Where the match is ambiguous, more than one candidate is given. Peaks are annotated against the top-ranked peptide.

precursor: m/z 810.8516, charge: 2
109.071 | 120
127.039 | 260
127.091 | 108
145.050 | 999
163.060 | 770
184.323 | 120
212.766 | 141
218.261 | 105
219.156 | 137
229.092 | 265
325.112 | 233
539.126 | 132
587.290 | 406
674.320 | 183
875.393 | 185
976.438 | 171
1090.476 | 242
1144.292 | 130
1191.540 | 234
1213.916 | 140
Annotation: 587.290 (y5), 229.092 (b2), 1090.476 (y10), 1191.540 (y11), 875.393 (y8), 674.320 (y6), 976.438 (y9)
Sequences that fit:
* NNSNTNTNSSPNSNR (0.99)
Mods: none
Elemental formula: C59H97N25O29
Calculated monoisotopic mass: 1619.6884 Da
Bonds covered: 7 of 14
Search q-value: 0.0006
Measured neutral mass: 1619.689 Da

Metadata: Digestion of the proteins employed trypsin. Fragmentation was carried out by HCD, with Q Exactive as the instrument.